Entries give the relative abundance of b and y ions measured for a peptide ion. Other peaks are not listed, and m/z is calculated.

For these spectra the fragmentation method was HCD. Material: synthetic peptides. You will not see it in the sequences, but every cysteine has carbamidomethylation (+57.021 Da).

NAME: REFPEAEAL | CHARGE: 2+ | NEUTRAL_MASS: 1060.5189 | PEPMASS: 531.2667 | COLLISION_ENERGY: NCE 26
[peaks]
    132.102 : 250 <y(1)>
    203.139 : 340 <y(2)>
    265.640 : 10 <b(4) 2+>
    330.161 : 30 <b(5) 2+>
    332.182 : 20 <y(3)>
    365.680 : 130 <b(6) 2+>
    430.201 : 200 <b(7) 2+>
    433.219 : 100 <b(3)>
    465.719 : 70 <b(8) 2+>
    629.314 : 30 <y(6)>
    659.315 : 290 <b(5)>
    730.352 : 350 <b(6)>
    859.394 : 999 <b(7)>
    930.432 : 450 <b(8)>

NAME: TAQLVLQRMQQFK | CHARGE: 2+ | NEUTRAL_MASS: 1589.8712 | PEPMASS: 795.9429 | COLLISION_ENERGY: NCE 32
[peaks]
    147.113 : 190 <y(1)>
    173.092 : 220 <b(2)>
    294.181 : 360 <y(2)>
    301.151 : 749 <b(3)>
    414.235 : 549 <b(4)>
    422.240 : 100 <y(3)>
    513.303 : 240 <b(5)>
    539.795 : 40 <y(8) 2+>
    550.298 : 30 <y(4)>
    589.329 : 120 <y(9) 2+>
    626.387 : 40 <b(6)>
    645.871 : 170 <y(10) 2+>
    649.356 : 40 <b(11) 2+>
    681.339 : 80 <y(5)>
    709.900 : 340 <y(11) 2+>
    745.419 : 180 <y(12) 2+>
    837.440 : 240 <y(6)>
    910.547 : 150 <b(8)>
    965.499 : 470 <y(7)>
    1041.587 : 130 <b(9)>
    1078.583 : 999 <y(8)>
    1169.646 : 310 <b(10)>
    1177.651 : 739 <y(9)>
    1290.735 : 410 <y(10)>
    1297.704 : 250 <b(11)>
    1418.794 : 40 <y(11)>
    1444.773 : 70 <b(12)>

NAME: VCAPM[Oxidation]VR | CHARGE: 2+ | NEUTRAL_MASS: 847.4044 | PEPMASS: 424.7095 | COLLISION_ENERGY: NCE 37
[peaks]
    175.119 : 575 <y(1)>
    259.641 : 275 <y(4) 2+>
    260.106 : 450 <b(2)>
    274.187 : 200 <y(2)>
    421.223 : 100 <y(3)>
    518.276 : 999 <y(4)>
    589.313 : 624 <y(5)>
    749.343 : 300 <y(6)>

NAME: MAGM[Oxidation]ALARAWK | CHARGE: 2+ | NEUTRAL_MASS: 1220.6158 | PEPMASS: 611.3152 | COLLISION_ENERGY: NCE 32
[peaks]
    147.113 : 451 <y(1)>
    203.085 : 483 <b(2)>
    260.106 : 516 <b(3)>
    333.192 : 193 <y(2)>
    404.229 : 129 <y(3)>
    407.142 : 193 <b(4)>
    408.248 : 64 <y(7) 2+>
    409.704 : 64 <b(8) 2+>
    445.223 : 64 <b(9) 2+>
    478.179 : 64 <b(5)>
    481.766 : 193 <y(8) 2+>
    510.276 : 774 <y(9) 2+>
    545.795 : 516 <y(10) 2+>
    560.330 : 193 <y(4)>
    631.367 : 644 <y(5)>
    744.452 : 677 <y(6)>
    815.489 : 999 <y(7)>
    818.401 : 97 <b(8)>
    889.438 : 226 <b(9)>
    962.524 : 97 <y(8)>
    1019.545 : 451 <y(9)>
    1075.518 : 193 <b(10)>
    1090.583 : 193 <y(10)>

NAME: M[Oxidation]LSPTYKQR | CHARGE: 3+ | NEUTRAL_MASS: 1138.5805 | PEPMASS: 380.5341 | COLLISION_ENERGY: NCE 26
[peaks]
    175.119 : 110 <y(1)>
    216.140 : 90 <y(3) 2+>
    261.127 : 70 <b(2)>
    297.672 : 220 <y(4) 2+>
    303.178 : 400 <y(2)>
    348.159 : 10 <b(3)>
    348.195 : 140 <y(5) 2+>
    396.722 : 829 <y(6) 2+>
    440.238 : 999 <y(7) 2+>
    496.780 : 130 <y(8) 2+>
    594.336 : 360 <y(4)>
    695.383 : 270 <y(5)>
    792.436 : 150 <y(6)>

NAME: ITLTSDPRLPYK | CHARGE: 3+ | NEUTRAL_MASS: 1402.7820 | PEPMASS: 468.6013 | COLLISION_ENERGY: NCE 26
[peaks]
    147.113 : 50 <y(1)>
    215.139 : 210 <b(2)>
    387.237 : 999 <y(6) 2+>
    407.229 : 30 <y(3)>
    429.271 : 20 <b(4)>
    488.267 : 40 <y(8) 2+>
    538.790 : 230 <y(9) 2+>
    595.332 : 609 <y(10) 2+>
    631.330 : 40 <b(6)>
    645.856 : 470 <y(11) 2+>
    773.467 : 190 <y(6)>
    888.494 : 10 <y(7)>
    975.526 : 50 <y(8)>
    1076.573 : 50 <y(9)>

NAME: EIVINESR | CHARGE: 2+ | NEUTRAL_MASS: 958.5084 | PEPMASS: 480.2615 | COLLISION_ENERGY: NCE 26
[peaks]
    175.119 : 30 <y(1)>
    243.134 : 300 <b(2)>
    262.151 : 130 <y(2)>
    309.664 : 80 <y(5) 2+>
    342.202 : 90 <b(3)>
    359.198 : 80 <y(6) 2+>
    391.194 : 130 <y(3)>
    505.237 : 999 <y(4)>
    618.321 : 949 <y(5)>
    717.389 : 909 <y(6)>
    830.473 : 20 <y(7)>

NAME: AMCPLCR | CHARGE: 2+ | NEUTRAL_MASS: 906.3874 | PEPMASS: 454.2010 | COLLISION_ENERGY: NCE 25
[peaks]
    175.119 : 30 <y(1)>
    203.085 : 150 <b(2)>
    273.147 : 50 <y(4) 2+>
    335.150 : 30 <y(2)>
    353.162 : 639 <y(5) 2+>
    363.116 : 170 <b(3)>
    418.682 : 40 <y(6) 2+>
    448.234 : 60 <y(3)>
    545.286 : 999 <y(4)>
    705.317 : 689 <y(5)>
    836.358 : 20 <y(6)>

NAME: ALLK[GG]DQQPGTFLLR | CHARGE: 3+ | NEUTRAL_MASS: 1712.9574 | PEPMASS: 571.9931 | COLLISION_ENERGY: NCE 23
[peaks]
    175.119 : 30 <y(1)>
    185.128 : 430 <b(2)>
    274.681 : 10 <y(4) 2+>
    288.203 : 30 <y(2)>
    298.213 : 120 <b(3)>
    392.222 : 80 <b(6) 2+>
    401.287 : 50 <y(3)>
    402.242 : 849 <y(7) 2+>
    456.251 : 340 <b(7) 2+>
    466.272 : 30 <y(8) 2+>
    504.777 : 20 <b(8) 2+>
    530.301 : 10 <y(9) 2+>
    533.288 : 30 <b(9) 2+>
    540.350 : 90 <b(4)>
    548.355 : 120 <y(4)>
    583.812 : 30 <b(10) 2+>
    587.814 : 40 <y(10) 2+>
    649.403 : 100 <y(5)>
    655.377 : 40 <b(5)>
    706.425 : 130 <y(6)>
    708.883 : 420 <y(11) 2+>
    765.425 : 839 <y(12) 2+>
    783.436 : 100 <b(6)>
    803.477 : 999 <y(7)>
    821.967 : 20 <y(13) 2+>
    911.495 : 240 <b(7)>
    931.536 : 30 <y(8)>
    1174.621 : 10 <y(10)>

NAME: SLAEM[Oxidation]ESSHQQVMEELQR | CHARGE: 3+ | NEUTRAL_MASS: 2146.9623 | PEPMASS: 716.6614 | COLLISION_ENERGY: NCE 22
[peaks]
    175.119 : 10 <y(1)>
    201.123 : 260 <b(2)>
    272.160 : 110 <b(3)>
    303.178 : 20 <y(2)>
    401.203 : 80 <b(4)>
    416.262 : 20 <y(3)>
    545.304 : 30 <y(4)>
    622.764 : 120 <b(11) 2+>
    649.320 : 20 <y(10) 2+>
    672.298 : 120 <b(12) 2+>
    674.347 : 80 <y(5)>
    677.281 : 10 <b(6)>
    736.352 : 70 <y(12) 2+>
    737.819 : 40 <b(13) 2+>
    800.873 : 100 <y(13) 2+>
    802.340 : 30 <b(14) 2+>
    805.387 : 130 <y(6)>
    866.861 : 10 <b(15) 2+>
    874.391 : 380 <y(14) 2+>
    904.456 : 80 <y(7)>
    938.912 : 360 <y(15) 2+>
    974.430 : 999 <y(16) 2+>

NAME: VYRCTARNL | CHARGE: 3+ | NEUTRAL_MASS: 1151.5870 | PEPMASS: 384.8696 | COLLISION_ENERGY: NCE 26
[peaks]
    402.246 : 20 <y(3)>
    445.735 : 160 <y(7) 2+>
    473.283 : 40 <y(4)>
    511.253 : 50 <b(8) 2+>
    527.267 : 999 <y(8) 2+>
    574.331 : 10 <y(5)>
    734.361 : 20 <y(6)>

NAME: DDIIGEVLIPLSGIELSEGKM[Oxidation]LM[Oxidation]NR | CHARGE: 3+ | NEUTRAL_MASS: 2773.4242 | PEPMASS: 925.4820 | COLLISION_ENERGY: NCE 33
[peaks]
    175.119 : 101 <y(1)>
    231.061 : 333 <b(2)>
    289.162 : 50 <y(2)>
    344.145 : 989 <b(3)>
    436.197 : 61 <y(3)>
    457.229 : 192 <b(4)>
    514.251 : 131 <b(5)>
    549.281 : 50 <y(4)>
    643.293 : 222 <b(6)>
    696.317 : 71 <y(5)>
    726.863 : 20 <y(12) 2+>
    742.362 : 182 <b(7)>
    755.374 : 30 <y(13) 2+>
    798.890 : 121 <y(14) 2+>
    855.446 : 121 <b(8)>
    881.433 : 111 <y(7)>
    903.958 : 999 <y(16) 2+>
    960.500 : 192 <y(17) 2+>
    1010.476 : 61 <y(8)>
    1017.042 : 81 <y(18) 2+>
    1066.576 : 40 <y(19) 2+>
    1097.508 : 172 <y(9)>
    1113.582 : 20 <b(21) 2+>
    1159.608 : 20 <y(21) 2+>
    1210.592 : 101 <y(10)>
    1339.634 : 101 <y(11)>
    1452.719 : 30 <y(12)>
    1509.740 : 40 <y(13)>
    1596.772 : 50 <y(14)>
    1806.909 : 151 <y(16)>

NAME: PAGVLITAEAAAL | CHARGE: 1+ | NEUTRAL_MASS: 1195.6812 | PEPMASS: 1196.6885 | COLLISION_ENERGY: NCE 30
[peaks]
    169.097 : 50 <b(2)>
    226.119 : 200 <b(3)>
    325.187 : 809 <b(4)>
    438.271 : 999 <b(5)>
    551.355 : 440 <b(6)>
    652.403 : 150 <b(7)>
    723.440 : 90 <b(8)>
    852.483 : 140 <b(9)>
    923.520 : 150 <b(10)>
    994.557 : 60 <b(11)>

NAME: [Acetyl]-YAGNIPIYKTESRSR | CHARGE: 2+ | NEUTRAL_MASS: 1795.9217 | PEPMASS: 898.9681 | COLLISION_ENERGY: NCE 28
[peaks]
    175.119 : 110 <y(1)>
    262.151 : 80 <y(2)>
    277.118 : 370 <b(2)>
    334.140 : 260 <b(3)>
    448.183 : 529 <b(4)>
    505.284 : 290 <y(4)>
    513.770 : 70 <y(8) 2+>
    561.267 : 380 <b(5)>
    570.312 : 20 <y(9) 2+>
    618.838 : 999 <y(10) 2+>
    634.327 : 40 <y(5)>
    675.380 : 170 <y(11) 2+>
    732.402 : 110 <y(12) 2+>
    735.374 : 90 <y(6)>
    760.913 : 150 <y(13) 2+>
    796.431 : 180 <y(14) 2+>
    863.469 : 60 <y(7)>
    1026.533 : 90 <y(8)>
    1062.562 : 30 <b(9)>
    1139.617 : 30 <y(9)>
    1236.670 : 609 <y(10)>
    1292.652 : 80 <b(11)>